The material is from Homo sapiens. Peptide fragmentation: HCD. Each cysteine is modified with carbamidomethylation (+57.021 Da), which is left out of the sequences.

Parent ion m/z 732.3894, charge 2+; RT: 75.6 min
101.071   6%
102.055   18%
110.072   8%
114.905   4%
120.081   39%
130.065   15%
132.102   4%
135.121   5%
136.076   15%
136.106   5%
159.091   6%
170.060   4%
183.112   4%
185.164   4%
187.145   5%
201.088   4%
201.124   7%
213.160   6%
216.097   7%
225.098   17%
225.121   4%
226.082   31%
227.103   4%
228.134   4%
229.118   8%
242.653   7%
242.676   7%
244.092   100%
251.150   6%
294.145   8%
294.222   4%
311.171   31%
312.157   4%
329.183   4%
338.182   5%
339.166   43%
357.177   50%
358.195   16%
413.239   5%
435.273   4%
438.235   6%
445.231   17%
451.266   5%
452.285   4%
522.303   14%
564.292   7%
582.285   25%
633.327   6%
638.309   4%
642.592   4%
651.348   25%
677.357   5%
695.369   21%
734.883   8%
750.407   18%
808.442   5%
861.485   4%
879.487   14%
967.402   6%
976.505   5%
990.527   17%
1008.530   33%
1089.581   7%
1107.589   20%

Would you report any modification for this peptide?
Negative.

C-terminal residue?
L/I (leucine or isoleucine).

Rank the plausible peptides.
ENIVEAIIHSPEL [99%]

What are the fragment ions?
102.055 is a1; 110.072 is Imm-H; 132.102 is y1; 185.164 is IV-CO internal; 201.088 is EA internal; 201.124 is VE-CO internal; 213.160 is IV internal; 216.097 is a2; 225.098 is HS internal; 226.082 is b2-H2O; 227.103 is PE internal; 228.134 is NI internal; 229.118 is VE internal; 244.092 is b2; 251.150 is IH internal; 329.183 is a3; 338.182 is IHS internal; 339.166 is b3-H2O; 357.177 is b3; 358.195 is y3; 413.239 is IVEA internal; 438.235 is b4-H2O; 445.231 is y4; 451.266 is IIHS internal; 582.285 is y5; 638.309 is b6-H2O; 677.357 is y6-H2O; 695.369 is y6; 808.442 is y7; 861.485 is y8-H2O; 879.487 is y8; 990.527 is y9-H2O; 1008.530 is y9; 1089.581 is y10-H2O; 1107.589 is y10

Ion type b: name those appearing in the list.
b2 and b3.

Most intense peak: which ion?
The peak at m/z 244.092 is the ion b2, which here means the first 2 residues (EN), charge 1+.